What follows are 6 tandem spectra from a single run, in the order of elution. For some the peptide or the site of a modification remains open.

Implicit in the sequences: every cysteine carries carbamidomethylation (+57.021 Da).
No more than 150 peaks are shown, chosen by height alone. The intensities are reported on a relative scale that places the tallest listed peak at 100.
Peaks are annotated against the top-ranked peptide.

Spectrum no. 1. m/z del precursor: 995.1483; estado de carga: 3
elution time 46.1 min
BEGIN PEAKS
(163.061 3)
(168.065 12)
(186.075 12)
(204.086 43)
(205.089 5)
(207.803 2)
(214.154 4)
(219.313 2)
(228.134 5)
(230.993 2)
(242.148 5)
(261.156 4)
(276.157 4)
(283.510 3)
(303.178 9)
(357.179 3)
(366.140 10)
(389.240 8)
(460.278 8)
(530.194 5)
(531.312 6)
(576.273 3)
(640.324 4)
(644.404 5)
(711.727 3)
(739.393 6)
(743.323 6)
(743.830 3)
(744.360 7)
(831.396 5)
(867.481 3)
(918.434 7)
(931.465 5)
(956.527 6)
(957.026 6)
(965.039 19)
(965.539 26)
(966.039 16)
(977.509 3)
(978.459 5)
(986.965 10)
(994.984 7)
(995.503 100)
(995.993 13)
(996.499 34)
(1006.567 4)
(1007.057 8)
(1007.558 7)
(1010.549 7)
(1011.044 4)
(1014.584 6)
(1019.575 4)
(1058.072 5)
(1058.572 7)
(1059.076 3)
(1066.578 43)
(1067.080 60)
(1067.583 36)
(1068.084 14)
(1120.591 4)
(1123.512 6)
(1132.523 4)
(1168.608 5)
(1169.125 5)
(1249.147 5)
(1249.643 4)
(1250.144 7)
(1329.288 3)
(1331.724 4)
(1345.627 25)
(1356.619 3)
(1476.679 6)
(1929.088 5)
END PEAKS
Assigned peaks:
- HexNAc-2H2O oxonium, 168.065
- HexNAc-H2O oxonium, 186.075
- HexNAc oxonium, 204.086
- HexNAc oxonium 13C, 205.089
- b2, 228.134
- y2, 276.157
- b3, 357.179
- HexHexNAc oxonium, 366.140
- y3, 389.240
- y4, 460.278
- y5, 531.312
- y6, 644.404
- Y0++, 965.039
- Y0++ 13C, 965.539
- Y0++ 13C2, 966.039
- y9, 1014.584
- Y1++, 1066.578
- Y1++ 13C, 1067.080
- Y1++ 13C2, 1067.583
- Y1++ 13C3, 1068.084
- Y3++, 1249.147
- Y3++ 13C, 1249.643
- Y3++ 13C2, 1250.144
- Y0, 1929.088
Peptide call: NLEKN[+1054.3700]STKQEILAALEK
How sure: 90%

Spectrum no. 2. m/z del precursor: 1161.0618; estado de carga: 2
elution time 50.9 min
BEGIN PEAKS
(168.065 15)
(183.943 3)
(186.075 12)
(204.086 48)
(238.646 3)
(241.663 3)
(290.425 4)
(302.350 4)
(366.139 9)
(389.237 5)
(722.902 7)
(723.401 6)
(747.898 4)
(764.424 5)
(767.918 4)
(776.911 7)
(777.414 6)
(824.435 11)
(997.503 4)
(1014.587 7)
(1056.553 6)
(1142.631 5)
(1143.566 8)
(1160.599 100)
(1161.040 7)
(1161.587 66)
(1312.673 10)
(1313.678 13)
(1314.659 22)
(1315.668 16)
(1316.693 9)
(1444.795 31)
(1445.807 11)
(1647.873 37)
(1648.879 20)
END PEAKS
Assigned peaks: nothing assigned
Peptide call: no reliable match

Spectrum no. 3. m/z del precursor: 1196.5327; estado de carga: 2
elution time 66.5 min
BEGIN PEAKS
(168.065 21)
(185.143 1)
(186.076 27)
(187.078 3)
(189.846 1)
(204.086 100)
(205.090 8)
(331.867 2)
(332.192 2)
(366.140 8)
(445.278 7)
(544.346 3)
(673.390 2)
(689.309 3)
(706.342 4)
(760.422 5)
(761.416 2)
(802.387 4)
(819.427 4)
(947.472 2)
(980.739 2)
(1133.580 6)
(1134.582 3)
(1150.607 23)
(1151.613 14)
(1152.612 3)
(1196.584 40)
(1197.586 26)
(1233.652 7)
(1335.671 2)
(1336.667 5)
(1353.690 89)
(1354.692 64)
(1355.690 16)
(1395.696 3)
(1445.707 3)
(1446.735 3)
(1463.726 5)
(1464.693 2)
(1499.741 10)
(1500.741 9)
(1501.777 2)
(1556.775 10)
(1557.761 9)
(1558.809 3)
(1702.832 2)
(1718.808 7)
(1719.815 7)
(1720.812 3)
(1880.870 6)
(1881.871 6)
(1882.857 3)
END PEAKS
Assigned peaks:
- HexNAc-2H2O oxonium, 168.065
- HexNAc-H2O oxonium, 186.076
- HexNAc-H2O oxonium 13C, 187.078
- HexNAc oxonium, 204.086
- HexNAc oxonium 13C, 205.090
- y3, 332.192
- HexHexNAc oxonium, 366.140
- y4, 445.278
- y5, 544.346
- y6, 673.390
- b6-NH3, 689.309
- b6, 706.342
- y7, 760.422
- b7, 819.427
- Y0, 1150.607
- Y0 13C, 1151.613
- Y0 13C2, 1152.612
- Y1, 1353.690
- Y1 13C, 1354.692
- Y1 13C2, 1355.690
- Y1+Fuc, 1499.741
- Y1+Fuc 13C, 1500.741
- Y2, 1556.775
- Y2+Fuc, 1702.832
- Y4, 1880.870
- Y4 13C, 1881.871
Peptide call: YN[+1241.4545]LSEVLQGK
How sure: 90%

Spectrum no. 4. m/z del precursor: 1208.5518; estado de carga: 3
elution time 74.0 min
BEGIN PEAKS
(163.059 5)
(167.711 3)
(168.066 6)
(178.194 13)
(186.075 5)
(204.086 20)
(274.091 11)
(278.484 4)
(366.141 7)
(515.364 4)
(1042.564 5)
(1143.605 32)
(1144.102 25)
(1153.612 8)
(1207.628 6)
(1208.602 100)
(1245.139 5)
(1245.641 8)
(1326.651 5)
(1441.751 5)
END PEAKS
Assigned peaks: nothing assigned
Peptide call: unknown

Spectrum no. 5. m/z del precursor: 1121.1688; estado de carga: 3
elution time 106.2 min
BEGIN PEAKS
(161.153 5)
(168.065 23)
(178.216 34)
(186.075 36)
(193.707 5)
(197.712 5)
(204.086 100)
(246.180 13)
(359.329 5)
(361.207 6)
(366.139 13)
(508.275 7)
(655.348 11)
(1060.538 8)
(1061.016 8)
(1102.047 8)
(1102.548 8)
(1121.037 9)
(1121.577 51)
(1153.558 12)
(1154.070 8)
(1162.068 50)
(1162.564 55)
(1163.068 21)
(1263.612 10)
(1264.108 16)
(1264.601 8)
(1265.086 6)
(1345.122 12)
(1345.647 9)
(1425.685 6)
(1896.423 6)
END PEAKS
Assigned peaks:
- HexNAc-2H2O oxonium, 168.065
- HexNAc-H2O oxonium, 186.075
- HexNAc oxonium, 204.086
- y2, 246.180
- y3, 361.207
- HexHexNAc oxonium, 366.139
- y4, 508.275
- y5, 655.348
- Y0++, 1060.538
- Y1++, 1162.068
- Y1++ 13C, 1162.564
- Y1++ 13C2, 1163.068
- Y2++, 1263.612
- Y2++ 13C, 1264.108
- Y2++ 13C2, 1264.601
- Y4++, 1425.685
Peptide call: EAVAECLNHNLTIFFDVK, glycosylated (about 1241 Da of glycan, composition uncertain)
How sure: 90%

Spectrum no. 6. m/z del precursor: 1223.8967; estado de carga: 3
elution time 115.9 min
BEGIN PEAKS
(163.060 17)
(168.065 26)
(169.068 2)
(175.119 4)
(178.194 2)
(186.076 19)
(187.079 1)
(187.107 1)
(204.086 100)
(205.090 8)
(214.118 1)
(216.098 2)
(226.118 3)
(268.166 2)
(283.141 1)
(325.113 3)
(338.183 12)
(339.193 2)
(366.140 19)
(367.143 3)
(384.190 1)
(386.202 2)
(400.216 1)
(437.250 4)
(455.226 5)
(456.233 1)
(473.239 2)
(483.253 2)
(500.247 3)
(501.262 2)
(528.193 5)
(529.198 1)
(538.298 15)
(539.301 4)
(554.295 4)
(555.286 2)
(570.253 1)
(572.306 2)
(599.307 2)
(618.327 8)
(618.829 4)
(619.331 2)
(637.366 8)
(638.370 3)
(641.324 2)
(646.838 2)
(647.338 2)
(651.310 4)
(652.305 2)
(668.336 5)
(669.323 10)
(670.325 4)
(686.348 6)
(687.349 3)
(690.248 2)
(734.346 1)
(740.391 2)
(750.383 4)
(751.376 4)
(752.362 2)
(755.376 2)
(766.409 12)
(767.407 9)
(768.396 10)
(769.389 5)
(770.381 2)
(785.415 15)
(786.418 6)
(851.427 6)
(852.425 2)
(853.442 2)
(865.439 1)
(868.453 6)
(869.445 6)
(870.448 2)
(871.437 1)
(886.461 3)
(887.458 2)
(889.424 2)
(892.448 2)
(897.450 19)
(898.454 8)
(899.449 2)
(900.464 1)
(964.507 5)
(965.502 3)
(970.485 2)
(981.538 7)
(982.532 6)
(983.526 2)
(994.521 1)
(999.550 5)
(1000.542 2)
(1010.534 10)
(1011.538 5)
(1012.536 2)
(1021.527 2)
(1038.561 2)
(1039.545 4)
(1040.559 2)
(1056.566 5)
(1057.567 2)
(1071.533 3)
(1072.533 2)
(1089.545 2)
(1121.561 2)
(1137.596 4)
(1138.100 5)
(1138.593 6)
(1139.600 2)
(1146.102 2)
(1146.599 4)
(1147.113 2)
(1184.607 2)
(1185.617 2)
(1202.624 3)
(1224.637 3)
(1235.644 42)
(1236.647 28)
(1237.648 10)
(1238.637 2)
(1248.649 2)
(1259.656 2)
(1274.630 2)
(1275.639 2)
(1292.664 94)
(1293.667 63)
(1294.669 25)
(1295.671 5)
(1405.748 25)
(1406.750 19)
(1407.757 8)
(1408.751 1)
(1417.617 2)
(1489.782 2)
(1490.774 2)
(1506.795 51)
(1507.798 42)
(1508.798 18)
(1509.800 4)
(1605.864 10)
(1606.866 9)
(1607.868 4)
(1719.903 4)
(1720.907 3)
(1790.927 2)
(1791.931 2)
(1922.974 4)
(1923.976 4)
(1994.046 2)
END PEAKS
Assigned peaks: nothing assigned
Peptide call: not identified

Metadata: Source organism: Homo sapiens. Conditions of this sample: material: retinal pigment epithelium, organelle-enriched fraction; clinical group: early AMD (Minnesota Grading System stage 2). Enzymatic digestion was performed using trypsin. The mass spectrometer used for acquisition was Orbitrap Fusion Lumos.